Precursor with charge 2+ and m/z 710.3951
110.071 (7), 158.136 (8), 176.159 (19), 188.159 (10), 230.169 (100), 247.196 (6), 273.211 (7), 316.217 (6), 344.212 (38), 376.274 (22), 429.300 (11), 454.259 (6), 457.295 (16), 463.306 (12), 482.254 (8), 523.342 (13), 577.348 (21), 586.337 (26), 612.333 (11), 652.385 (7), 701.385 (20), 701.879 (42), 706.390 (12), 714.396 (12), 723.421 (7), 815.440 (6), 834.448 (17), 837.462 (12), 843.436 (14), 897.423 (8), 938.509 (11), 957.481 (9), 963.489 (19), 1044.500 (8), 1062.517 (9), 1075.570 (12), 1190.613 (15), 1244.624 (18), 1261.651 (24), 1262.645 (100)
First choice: [+229.1629]-NLEQENSK[+229.1629], 0.99
PTMs: a TMT 6/10/11-plex tag on the N-terminus and a TMT 6/10/11-plex tag on K8 | Error: -1.0 ppm | Matched intensity: 56% | Bond coverage: 7 of 7 | From protein: Lamin (NEMVEDRAFT_v1g170348, A7SGD1) | Species: Nematostella vectensis | Order not fixed by the main ion series: none
Fragment annotation: whole tag = 230.169 | a1 = 316.217 | b1 = 344.212 | y1 = 376.274 | a2 = 429.300 | b2 = 457.295 | y2 = 463.306 | y6^2 = 482.254 | y3 = 577.348 | b3 = 586.337 | prec-18^2 = 701.385 | prec-17^2 = 701.879 | y4 = 706.390 | b4 = 714.396 | a5 = 815.440 | y5 = 834.448 | b5 = 843.436 | b6 = 957.481 | y6 = 963.489

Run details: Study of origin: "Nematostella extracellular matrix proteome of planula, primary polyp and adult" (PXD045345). The sample is from Nematostella vectensis. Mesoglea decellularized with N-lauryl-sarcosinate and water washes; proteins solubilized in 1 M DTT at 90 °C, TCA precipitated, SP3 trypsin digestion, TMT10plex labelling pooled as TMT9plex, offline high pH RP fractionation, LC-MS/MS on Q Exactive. Sample conditions: material: decellularized mesoglea (extracellular matrix). Digestion protease: trypsin. Analysis was carried out on Q Exactive.